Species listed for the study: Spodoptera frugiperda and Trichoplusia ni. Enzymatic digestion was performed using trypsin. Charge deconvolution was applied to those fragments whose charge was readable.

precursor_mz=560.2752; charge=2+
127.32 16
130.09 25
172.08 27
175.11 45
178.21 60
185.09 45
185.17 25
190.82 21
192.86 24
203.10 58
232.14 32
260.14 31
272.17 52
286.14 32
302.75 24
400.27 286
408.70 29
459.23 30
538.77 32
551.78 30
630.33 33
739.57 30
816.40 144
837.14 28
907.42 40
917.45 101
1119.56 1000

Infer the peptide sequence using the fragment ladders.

The precursor at m/z 560.2752 with charge 2+ has a neutral mass of 1118.536 Da.

y series, reading in from the C-terminus, initial value water plus a proton (19.018):
y? 400.27: +381.25 = unidentified residues
y? 630.33: +230.06 = maybe D + D
y? 816.40: +186.07 = W
y? 917.45: +101.05 = T
Gap from the last y ion to MH+: 202.09 = tentatively A + M, or T + T, order unknown

What the steps support is [202.09]TW[230.06][381.25]; they leave the rest open.

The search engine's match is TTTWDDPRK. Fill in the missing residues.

202.09 = TT (calculated 202.095)
230.06 = DD (calculated 230.054)
381.25 = PRK (calculated 381.249)
Total: 1118.536 Da calculated, 1118.536 Da from the precursor.

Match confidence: very strong, 99%
Peak assignments: {"400.27": "y3", "630.33": "y5", "816.40": "y6", "408.70": "y6(2+)", "917.45": "y7", "459.23": "y7(2+)", "203.10": "b2", "130.09": "y1-NH3", "185.09": "b2-H2O", "286.14": "b3-H2O", "175.11": "a2"}